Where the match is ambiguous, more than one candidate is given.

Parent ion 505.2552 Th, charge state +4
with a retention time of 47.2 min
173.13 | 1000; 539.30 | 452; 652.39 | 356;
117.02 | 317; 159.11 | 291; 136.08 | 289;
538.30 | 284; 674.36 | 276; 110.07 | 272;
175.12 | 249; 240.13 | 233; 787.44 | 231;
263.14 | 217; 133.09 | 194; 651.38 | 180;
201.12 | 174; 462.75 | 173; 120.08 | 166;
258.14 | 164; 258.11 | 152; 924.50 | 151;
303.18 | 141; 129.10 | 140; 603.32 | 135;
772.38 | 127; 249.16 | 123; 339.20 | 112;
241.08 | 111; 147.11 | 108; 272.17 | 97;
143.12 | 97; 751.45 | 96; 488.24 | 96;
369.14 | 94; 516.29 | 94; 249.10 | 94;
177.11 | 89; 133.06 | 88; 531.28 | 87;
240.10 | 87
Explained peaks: {"173.13": "a_2", "674.36": "y_6", "110.07": "immonium H", "175.12": "y_1", "787.44": "y_7", "201.12": "b_2", "462.75": "y_8++", "924.50": "y_8", "303.18": "y_2", "603.32": "y_5", "772.38": "y_13-NH3++", "516.29": "y_4", "531.28": "y_9++"}
First choice: SLQEQEIEHHLASNVQR
Conf.: confident
Modified residues: none
Formula: C84H136N28O30
Protein: Coiled-coil domain-containing protein 50 (CCDC50, Q8IVM0)
Order not shown by the fragments: S1-L2, Q3-E8, N14-V15

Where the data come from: The sample originates from Homo sapiens. The peptide ions were fragmented by HCD.